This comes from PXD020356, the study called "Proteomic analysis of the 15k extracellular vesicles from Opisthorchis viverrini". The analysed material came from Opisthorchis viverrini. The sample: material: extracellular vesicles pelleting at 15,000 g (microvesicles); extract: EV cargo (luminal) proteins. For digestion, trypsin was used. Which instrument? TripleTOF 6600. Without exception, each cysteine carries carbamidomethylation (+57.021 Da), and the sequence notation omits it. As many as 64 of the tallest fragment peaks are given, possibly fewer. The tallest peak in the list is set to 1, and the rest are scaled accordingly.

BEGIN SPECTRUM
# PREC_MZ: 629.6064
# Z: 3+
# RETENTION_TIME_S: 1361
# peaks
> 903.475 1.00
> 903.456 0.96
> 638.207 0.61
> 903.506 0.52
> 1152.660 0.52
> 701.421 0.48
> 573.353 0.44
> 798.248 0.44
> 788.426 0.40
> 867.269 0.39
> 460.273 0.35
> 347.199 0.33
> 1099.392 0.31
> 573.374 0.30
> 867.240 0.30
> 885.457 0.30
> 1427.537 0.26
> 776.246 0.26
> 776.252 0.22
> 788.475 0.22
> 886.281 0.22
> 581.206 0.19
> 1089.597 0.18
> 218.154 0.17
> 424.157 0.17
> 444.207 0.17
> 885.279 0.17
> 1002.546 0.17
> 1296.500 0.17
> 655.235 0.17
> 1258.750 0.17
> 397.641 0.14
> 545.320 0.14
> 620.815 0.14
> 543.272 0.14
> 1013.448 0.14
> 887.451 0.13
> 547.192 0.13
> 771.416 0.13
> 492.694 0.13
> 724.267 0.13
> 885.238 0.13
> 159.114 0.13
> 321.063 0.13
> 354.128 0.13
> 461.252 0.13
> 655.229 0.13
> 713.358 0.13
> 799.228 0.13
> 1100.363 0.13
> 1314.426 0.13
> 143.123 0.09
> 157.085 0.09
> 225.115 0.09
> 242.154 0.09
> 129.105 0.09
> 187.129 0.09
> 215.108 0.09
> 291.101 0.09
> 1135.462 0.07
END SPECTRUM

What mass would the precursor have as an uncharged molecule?
By the relation M = (m/z − 1.00728) × 3, M is 1885.797 Da.

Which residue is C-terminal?
It is lysine (K).

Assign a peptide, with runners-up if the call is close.
CCLM[+15.9949]GCSVDSQIIEAK (99%)

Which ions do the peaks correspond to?
- y2, 218.154
- b2, 321.063
- y3, 347.199
- DSQI internal, 444.207
- y4, 460.273
- y5, 573.353
- b5, 638.207
- y6, 701.421
- y7-NH3, 771.416
- b6, 798.248
- b7-H2O, 867.269
- b7, 885.279
- y8-H2O, 885.457
- y8, 903.475
- y9, 1002.546
- y10, 1089.597
- b12, 1427.537

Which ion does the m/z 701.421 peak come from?
m/z 701.421 is identified as y6, representing the last 6 residues (QIIEAK), charge 1+.